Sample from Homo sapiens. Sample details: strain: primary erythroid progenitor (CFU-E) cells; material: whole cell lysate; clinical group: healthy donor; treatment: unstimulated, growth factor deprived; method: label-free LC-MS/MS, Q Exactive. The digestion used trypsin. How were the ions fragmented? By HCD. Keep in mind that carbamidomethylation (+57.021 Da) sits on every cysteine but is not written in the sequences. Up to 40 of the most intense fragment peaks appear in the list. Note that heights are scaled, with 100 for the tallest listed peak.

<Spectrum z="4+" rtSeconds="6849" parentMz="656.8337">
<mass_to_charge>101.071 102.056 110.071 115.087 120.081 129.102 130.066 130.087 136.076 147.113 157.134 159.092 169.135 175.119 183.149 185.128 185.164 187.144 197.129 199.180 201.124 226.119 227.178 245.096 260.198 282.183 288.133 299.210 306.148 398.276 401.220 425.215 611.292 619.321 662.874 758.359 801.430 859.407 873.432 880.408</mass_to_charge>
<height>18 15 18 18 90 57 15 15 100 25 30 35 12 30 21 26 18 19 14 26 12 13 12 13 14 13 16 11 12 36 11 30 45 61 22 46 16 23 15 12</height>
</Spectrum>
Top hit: KAVVPGPAEHPLQYNYTFWYSR via the M+1 peak
Match confidence: 90%
Alternative assignments: none in contention
Mods: none | Chemical formula: C125H175N31O32 | Calculated mass: 2622.3019 Da | Explained intensity: 58% | Residues whose order the peaks leave open: K1-V3, P5-Q13, Y14-N15, Y20-S21
What each peak is:
101.071: imm. Q
102.056: imm. E
110.071: imm. H
120.081: imm. F
136.076: imm. Y
159.092: imm. W
169.135: internal-VP-CO
175.119: y1
197.129: internal-VP
226.119: internal-GPA
282.183: b3-NH3
299.210: b3
306.148: y4^2+
398.276: b4
425.215: y3
611.292: y4
662.874: b13^2+
758.359: y5
801.430: b15^2+
859.407: y6